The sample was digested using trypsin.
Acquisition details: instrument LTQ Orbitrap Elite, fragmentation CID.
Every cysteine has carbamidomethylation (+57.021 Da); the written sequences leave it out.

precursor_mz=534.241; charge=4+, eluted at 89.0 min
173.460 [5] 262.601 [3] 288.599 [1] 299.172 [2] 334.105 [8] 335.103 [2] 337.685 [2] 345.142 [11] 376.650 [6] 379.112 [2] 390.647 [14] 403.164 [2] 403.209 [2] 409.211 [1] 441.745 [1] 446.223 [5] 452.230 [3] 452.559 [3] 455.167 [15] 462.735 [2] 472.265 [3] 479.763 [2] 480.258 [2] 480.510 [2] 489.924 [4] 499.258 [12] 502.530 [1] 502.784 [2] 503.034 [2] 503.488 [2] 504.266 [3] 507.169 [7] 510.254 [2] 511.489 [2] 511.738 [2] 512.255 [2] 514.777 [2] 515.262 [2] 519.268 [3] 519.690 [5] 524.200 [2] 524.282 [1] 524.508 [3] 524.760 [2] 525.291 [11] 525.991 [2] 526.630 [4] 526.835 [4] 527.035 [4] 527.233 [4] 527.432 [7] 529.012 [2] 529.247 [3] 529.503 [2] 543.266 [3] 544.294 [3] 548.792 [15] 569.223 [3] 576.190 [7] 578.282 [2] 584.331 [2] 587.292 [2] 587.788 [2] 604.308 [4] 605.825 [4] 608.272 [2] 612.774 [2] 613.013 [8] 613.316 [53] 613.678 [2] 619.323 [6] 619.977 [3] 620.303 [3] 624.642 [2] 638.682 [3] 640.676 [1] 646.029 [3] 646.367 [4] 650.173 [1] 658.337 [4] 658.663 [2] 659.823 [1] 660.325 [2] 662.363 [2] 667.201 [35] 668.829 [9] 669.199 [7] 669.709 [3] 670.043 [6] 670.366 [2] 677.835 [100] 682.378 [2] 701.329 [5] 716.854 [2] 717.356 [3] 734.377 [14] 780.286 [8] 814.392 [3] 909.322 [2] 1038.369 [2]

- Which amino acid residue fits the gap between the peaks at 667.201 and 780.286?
  The observed gap, 113.085, agrees with the residue mass of leucine or isoleucine (L/I), 113.084.

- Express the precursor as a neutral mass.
  2132.935 Da [(m/z − 1.00728) × 4].

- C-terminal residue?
  K, that is, lysine.

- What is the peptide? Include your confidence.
  CSMQCLEEVDALEERHK
Est. probability: 99%

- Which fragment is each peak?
  677.84 is y11^2, 613.32 is y10^2, 667.20 is b5, 548.79 is y9^2, 734.38 is y12^2, 499.26 is y8^2, 668.83 is y11-H2O^2, 780.29 is b6, 507.17 is b4, 489.92 is y12^3, 604.31 is y10-H2O^2, 452.23 is y11^3, 543.27 is y13^3, 814.39 is y13^2, 1038.37 is b8, 909.32 is b7, 403.16 is internal CLE, 379.11 is b3, 650.17 is b5-NH3, 441.75 is y7^2, 409.21 is y10^3

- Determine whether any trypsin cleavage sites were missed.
  No cut occurred after R15, so the count is 1.